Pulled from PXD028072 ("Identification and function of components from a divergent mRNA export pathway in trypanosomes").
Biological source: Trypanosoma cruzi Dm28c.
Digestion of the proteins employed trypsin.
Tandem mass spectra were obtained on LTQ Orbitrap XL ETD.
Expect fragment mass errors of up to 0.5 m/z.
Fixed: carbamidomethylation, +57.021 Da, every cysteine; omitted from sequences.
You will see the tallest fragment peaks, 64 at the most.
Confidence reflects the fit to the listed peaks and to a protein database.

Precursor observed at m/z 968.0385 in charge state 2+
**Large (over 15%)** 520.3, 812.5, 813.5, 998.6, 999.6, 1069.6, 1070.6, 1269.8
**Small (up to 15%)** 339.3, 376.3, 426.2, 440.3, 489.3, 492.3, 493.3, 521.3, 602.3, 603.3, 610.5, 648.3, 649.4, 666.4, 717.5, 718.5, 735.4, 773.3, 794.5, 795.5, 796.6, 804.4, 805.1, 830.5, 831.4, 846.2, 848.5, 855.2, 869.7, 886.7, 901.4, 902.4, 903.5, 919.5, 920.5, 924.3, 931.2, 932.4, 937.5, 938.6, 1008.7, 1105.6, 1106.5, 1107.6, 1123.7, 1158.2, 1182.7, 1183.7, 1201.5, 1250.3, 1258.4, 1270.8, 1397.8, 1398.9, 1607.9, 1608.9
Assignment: EPTPIQSIAWPILLNSR
Confidence: 0.99
Alternatives: none
Mods: none | Chemical formula: C89H143N23O25 | Theoretical neutral mass: 1934.0625 Da | Mass error: -0.1 ppm | Intensity explained: 77% | Backbone bonds with an ion: 11 of 16 | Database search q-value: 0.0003 | Protein match: Probable eukaryotic initiation factor 4A (TCDM_08197, V5AST3) | Protein positions: 92-108 | Organism: Trypanosoma cruzi | Observed mass: 1934.062 Da
Ions assigned:
y(3)	376.3
y(4)	489.3
b(5)-H2O	520.3
b(5)-H2O iso1	521.3
y(5)	602.3
y(5) iso1	603.3
b(6)-H2O	648.3
b(6)	666.4
b(7)-H2O	735.4
y(7)-H2O	794.5
y(7)	812.5
y(7) iso1	813.5
b(8)-H2O	848.5
y(15)++	855.2
b(9)-H2O	919.5
b(9)	937.5
b(9) iso1	938.6
y(8)	998.6
y(8) iso1	999.6
y(9)	1069.6
y(9) iso1	1070.6
b(10)-H2O	1105.6
b(10)	1123.7
y(10)	1182.7
y(10) iso1	1183.7
y(11)	1269.8
y(11) iso1	1270.8
y(12)	1397.8
y(12) iso1	1398.9
y(14)	1607.9
y(14) iso1	1608.9